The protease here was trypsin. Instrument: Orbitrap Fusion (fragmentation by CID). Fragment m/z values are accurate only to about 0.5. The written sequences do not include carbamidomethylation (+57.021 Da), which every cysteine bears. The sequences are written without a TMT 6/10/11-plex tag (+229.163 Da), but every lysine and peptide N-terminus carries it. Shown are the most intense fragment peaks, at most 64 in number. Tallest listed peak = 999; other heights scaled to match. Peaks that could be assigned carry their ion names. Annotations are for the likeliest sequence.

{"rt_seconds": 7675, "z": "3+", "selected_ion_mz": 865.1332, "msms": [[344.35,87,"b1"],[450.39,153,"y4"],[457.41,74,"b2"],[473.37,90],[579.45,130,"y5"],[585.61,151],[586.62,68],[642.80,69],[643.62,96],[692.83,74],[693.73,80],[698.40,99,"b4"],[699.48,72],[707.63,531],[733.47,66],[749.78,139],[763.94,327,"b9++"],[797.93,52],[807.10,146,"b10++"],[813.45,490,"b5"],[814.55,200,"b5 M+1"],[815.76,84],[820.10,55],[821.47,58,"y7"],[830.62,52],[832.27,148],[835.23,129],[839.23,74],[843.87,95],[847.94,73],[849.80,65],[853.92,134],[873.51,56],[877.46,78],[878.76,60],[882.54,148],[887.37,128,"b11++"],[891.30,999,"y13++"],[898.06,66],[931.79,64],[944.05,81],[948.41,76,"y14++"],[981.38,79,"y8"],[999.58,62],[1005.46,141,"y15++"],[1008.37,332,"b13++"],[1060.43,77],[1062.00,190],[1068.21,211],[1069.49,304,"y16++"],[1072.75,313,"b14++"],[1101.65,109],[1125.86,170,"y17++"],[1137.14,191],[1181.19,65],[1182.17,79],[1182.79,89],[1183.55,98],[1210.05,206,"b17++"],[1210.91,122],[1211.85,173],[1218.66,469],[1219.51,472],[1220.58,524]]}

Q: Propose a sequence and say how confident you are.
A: NLQLDKNQISCIEEGAFR, 99%

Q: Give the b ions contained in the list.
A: b1, b2, b4, b5, b9, b10, b11, b13, b14 and b17.

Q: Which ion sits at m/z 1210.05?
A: The signal at m/z 1210.05 corresponds to b17++, namely the first 17 residues (NLQLDKNQISCIEEGAF), charge 2+.

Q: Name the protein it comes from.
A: Slit homolog 1 protein (SLIT1, O75093), residues 161 to 178.